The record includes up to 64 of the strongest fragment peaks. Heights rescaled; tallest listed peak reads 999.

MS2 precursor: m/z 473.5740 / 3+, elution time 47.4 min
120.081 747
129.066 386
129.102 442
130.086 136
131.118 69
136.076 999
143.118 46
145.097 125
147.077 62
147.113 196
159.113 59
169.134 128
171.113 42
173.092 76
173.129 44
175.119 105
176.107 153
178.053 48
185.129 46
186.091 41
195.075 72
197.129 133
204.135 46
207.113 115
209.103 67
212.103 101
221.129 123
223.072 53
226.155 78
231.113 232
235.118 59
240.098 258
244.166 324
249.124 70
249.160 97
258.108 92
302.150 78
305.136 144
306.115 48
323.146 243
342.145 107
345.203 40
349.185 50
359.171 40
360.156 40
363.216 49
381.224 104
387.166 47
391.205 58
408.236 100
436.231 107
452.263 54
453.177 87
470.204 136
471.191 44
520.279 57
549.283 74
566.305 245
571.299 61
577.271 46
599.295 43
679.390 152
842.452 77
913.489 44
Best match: EQFTAYINAHPK
ID confidence: 99%
Close rivals: none
Modifications: none
Formula: C65H95N17O19
Monoisotopic mass: 1417.6990 Da
Precursor mass error: +0.8 ppm
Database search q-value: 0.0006
Protein match: Cyclic nucleotide binding domain protein (TDE_1298, Q73N58)
Protein positions: 116-127
Protein's organism: Treponema denticola
Order not fixed by the main ion series: E1-Q2, F3-T4
Fragment ions:
- y1+, 147.113
- y2+, 244.166
- y3+, 381.224
- y4+, 452.263
- y5+, 566.305
- y6+, 679.390
- y7+, 842.452
- y8+, 913.489
- b2+, 258.108
- y1-H2O+, 129.102
- y1-NH3+, 130.086
- y2-H2O+, 226.155
- y3-H2O+, 363.216
- y5-NH3+, 549.283
- b2-H2O+, 240.098
- b3-H2O+, 387.166
- TA-CO internal, 145.097
- TA internal, 173.092
- AH internal, 209.103
- FT-CO internal, 221.129
- FT-H2O internal, 231.113
- HP internal, 235.118
- FT internal, 249.124
- NAH internal, 323.146
- INAH internal, 436.231
- immonium F, 120.081
- immonium Y, 136.076

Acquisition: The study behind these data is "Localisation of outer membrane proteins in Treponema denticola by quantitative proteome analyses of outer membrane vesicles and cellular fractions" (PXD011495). Origin (species): Treponema denticola ATCC 35405. Sample details: strain: ATCC 35405. Digest: trypsin. The mass spectrometer used was Q Exactive, with HCD as the fragmentation method.